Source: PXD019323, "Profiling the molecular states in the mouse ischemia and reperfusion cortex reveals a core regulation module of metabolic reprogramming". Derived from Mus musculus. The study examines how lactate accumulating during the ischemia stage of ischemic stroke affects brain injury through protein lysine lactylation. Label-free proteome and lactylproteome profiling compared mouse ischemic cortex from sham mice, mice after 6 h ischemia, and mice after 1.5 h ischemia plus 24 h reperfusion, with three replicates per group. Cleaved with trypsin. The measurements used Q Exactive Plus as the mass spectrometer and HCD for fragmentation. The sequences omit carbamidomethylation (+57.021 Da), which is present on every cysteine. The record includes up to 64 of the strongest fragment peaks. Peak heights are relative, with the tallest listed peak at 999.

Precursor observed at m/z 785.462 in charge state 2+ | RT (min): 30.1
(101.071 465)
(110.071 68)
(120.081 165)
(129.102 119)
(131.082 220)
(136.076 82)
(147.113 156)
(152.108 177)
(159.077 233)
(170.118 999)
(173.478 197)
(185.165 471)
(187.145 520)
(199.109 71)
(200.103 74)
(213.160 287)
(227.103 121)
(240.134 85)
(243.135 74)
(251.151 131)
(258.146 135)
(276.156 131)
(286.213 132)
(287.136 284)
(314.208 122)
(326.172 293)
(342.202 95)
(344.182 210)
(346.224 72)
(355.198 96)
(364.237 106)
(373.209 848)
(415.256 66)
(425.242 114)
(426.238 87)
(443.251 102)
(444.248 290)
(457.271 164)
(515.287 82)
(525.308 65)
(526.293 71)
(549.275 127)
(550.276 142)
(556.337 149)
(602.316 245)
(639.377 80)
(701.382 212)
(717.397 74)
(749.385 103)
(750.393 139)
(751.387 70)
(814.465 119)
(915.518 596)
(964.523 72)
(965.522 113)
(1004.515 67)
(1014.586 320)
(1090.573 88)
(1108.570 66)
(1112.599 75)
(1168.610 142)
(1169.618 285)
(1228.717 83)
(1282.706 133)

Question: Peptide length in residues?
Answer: It contains 14 residues.

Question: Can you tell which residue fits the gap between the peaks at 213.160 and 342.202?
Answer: The peaks are 129.042 apart, matching glutamate (E) with residue mass 129.043.

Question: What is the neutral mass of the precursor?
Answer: 1568.909 Da, the result of (m/z minus 1.00728) times 2.

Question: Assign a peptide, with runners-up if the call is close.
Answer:
- VLEK[hydroxyisobutyryl]VTLVSAAPEK	probable

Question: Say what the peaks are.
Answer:
* 129.102 = y(1)-H2O
* 147.113 = y(1)
* 185.165 = a(2)
* 213.160 = b(2)
* 240.134 = AAP internal
* 258.146 = y(2)-H2O
* 276.156 = y(2)
* 314.208 = a(3)
* 342.202 = b(3)
* 355.198 = y(3)-H2O
* 373.209 = y(3)
* 415.256 = K[hydroxyisobutyryl]VT internal
* 425.242 = EK[hydroxyisobutyryl]V-H2O internal
* 426.238 = y(4)-H2O
* 443.251 = EK[hydroxyisobutyryl]V internal
* 444.248 = y(4)
* 515.287 = y(5)
* 556.337 = b(4)
* 602.316 = y(6)
* 639.377 = b(12)-NH3++
* 701.382 = y(7)
* 814.465 = y(8)
* 915.518 = y(9)
* 1014.586 = y(10)
* 1228.717 = y(11)

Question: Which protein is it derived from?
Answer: Acyl-coenzyme A thioesterase 13 (Acot13, Q9CQR4), residues 24 to 37.